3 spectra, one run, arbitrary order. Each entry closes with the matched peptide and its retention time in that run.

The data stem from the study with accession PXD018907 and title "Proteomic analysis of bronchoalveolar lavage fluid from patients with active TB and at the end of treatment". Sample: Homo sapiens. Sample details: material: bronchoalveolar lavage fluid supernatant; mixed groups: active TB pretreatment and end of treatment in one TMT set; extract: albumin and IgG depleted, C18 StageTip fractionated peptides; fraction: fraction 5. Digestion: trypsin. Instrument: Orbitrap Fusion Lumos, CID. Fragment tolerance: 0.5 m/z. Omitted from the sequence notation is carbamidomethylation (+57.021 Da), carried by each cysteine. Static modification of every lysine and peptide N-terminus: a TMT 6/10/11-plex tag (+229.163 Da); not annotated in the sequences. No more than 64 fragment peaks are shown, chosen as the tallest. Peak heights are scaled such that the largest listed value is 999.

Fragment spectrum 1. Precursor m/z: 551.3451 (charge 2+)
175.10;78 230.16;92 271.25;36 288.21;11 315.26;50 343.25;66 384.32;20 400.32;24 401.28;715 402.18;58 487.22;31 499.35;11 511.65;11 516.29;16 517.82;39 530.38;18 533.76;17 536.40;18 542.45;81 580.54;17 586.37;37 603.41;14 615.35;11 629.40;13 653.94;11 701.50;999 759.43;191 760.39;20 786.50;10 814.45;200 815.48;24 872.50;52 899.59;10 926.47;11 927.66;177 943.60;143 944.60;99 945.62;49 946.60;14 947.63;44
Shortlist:
- IGSVDILR - very strong
Peak identities: 175.10 (y1), 288.21 (y2), 401.28 (y3), 759.43 (y7), 343.25 (b1), 400.32 (b2), 487.22 (b3), 586.37 (b4), 701.50 (b5), 814.45 (b6), 927.66 (b7), 271.25 (y2-NH3), 315.26 (a1), 542.45 (precursor-H2O²⁺), 402.18 (y3 13C), 760.39 (y7 13C), 815.48 (b6 13C)
Elution time: 72.6 minutes

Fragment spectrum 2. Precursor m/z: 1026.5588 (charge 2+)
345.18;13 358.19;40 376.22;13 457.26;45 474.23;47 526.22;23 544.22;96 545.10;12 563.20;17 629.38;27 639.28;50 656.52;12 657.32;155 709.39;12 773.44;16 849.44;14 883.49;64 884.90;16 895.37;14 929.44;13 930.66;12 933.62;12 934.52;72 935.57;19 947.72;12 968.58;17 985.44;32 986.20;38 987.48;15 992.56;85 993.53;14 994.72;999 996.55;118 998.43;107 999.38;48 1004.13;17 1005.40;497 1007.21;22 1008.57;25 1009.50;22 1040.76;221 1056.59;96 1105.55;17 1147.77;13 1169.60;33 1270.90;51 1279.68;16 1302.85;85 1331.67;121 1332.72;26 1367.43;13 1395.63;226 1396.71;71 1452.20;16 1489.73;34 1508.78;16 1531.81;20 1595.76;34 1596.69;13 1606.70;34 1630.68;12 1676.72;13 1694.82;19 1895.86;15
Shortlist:
- QVSLPELPGEYSM[+15.9949]K - very strong
Peak identities: 376.22 (y1), 1056.59 (y7), 1169.60 (y8), 1395.63 (y10), 1595.76 (y12), 457.26 (b2), 544.22 (b3), 657.32 (b4), 883.49 (b6), 996.55 (b7), 1279.68 (b10), 526.22 (b3-H2O), 639.28 (b4-H2O), 629.38 (a4), 545.10 (b3 13C), 1396.71 (y10 13C), 1596.69 (y12 13C)
Elution time: 80.6 minutes

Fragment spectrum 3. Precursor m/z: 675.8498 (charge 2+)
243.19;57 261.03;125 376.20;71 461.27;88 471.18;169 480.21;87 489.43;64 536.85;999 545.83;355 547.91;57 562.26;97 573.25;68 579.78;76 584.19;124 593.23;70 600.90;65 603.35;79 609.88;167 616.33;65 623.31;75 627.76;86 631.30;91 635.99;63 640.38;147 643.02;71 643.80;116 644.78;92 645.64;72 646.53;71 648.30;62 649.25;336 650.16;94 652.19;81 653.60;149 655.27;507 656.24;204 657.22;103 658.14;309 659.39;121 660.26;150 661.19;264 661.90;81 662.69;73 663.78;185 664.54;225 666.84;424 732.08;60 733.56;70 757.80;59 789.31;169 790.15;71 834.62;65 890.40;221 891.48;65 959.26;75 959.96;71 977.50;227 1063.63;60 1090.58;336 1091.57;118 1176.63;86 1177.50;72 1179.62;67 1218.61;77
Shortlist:
- LMEWTSLQN - very strong
Peak identities: 261.03 (y2), 461.27 (y4), 562.26 (y5), 603.35 (b3), 789.31 (b4), 890.40 (b5), 977.50 (b6), 1090.58 (b7), 1218.61 (b8), 243.19 (y2-H2O), 666.84 (precursor-H2O²⁺), 790.15 (b4 13C), 891.48 (b5 13C), 1091.57 (b7 13C)
Elution time: 97.5 minutes